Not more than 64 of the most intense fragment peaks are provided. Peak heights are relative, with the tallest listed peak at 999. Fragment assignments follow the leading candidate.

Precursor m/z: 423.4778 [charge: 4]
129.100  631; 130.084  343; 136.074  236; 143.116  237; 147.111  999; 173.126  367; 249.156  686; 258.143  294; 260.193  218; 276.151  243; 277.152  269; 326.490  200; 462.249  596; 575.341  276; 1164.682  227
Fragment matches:
y1	147.111
y2	276.151
y4	462.249
b2^2	129.100
y1-NH3	130.084
y2-H2O	258.143
Possible identities: {"KKTDAQSEEVISVEK": "45%", "KKTDAQSEEVLSVEK": "45%"}

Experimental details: Protein cleavage by trypsin. The instrument in this experiment was Orbitrap Exploris 480; ions were fragmented by HCD.